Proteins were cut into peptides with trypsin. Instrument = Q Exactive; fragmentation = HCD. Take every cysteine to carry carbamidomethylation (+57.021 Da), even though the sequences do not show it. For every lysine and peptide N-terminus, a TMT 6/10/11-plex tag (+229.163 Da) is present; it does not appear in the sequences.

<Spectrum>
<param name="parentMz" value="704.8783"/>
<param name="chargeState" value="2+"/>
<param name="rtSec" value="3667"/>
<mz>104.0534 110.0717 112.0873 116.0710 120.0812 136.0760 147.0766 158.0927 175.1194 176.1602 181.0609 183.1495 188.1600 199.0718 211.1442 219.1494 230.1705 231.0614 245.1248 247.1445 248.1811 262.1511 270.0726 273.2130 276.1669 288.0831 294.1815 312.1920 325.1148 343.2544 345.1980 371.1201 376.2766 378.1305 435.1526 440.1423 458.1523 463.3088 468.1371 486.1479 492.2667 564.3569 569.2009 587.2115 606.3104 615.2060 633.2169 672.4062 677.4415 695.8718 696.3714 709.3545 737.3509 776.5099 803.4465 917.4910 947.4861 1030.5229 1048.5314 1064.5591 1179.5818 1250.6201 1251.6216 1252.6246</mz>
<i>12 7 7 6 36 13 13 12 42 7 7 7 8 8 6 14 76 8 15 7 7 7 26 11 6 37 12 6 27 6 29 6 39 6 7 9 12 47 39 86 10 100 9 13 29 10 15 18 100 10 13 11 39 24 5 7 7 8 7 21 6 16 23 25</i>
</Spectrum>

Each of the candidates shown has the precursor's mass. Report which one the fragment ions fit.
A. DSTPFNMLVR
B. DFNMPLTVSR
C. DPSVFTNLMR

Final answer: B, DFNMPLTVSR.

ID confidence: almost certain
Fragment annotation: 104.0534 M immonium, 112.0873 R-NH3 immonium, 120.0812 F immonium, 158.0927 y1-NH3, 175.1194 y1, 230.1705 tag ion, 245.1248 y2-NH3, 262.1511 y2, 294.1815 internal PLT-H2O, 312.1920 internal PLT, 345.1980 b1, 492.2667 b2, 606.3104 b3, 672.4062 y6, 695.8718 precursor-H2O^2+, 696.3714 precursor-NH3^2+, 709.3545 a4, 737.3509 b4, 803.4465 y7, 917.4910 y8, 947.4861 b6, 1030.5229 b7-H2O, 1048.5314 b7, 1064.5591 y9